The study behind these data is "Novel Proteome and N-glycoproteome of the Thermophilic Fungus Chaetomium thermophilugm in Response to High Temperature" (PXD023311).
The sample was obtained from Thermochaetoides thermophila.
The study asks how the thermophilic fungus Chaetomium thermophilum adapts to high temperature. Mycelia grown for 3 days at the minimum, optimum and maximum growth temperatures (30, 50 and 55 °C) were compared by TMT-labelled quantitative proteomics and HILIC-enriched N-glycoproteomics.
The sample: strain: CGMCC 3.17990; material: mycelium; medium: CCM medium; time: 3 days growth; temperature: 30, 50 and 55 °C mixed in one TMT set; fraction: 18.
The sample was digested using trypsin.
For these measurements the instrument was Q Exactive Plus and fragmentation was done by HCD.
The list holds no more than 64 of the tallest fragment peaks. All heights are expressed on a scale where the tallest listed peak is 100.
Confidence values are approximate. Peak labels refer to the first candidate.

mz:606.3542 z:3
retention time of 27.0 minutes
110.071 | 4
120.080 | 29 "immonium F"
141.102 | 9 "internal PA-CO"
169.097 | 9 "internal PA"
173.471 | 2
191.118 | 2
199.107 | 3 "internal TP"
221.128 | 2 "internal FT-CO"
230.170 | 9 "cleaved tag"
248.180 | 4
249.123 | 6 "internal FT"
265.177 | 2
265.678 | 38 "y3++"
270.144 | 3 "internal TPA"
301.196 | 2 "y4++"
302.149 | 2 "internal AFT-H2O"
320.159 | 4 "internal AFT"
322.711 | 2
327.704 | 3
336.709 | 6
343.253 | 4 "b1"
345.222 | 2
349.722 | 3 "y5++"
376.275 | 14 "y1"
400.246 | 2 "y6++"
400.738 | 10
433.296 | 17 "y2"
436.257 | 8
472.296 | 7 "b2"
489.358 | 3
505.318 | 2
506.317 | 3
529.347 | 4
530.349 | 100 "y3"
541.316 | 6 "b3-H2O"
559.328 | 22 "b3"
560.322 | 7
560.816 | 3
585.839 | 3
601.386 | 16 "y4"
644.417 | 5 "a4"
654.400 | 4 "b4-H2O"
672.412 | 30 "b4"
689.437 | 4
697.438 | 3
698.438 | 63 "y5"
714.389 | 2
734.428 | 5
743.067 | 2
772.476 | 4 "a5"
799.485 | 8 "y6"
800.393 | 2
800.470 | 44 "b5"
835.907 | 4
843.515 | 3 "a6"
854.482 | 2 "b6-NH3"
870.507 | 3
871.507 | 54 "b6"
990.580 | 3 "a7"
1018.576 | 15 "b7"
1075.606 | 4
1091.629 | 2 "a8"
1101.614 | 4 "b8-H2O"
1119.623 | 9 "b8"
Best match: (tmt)-IESLQAFTPAPGK(tmt) - very high
Chemical formula: C78[13C]8H139N17[15N]2O23; Calculated monoisotopic mass: 1816.0500 Da; Precursor error: -5.1 ppm; Bonds covered: 12 of 12; Order not shown by the fragments: none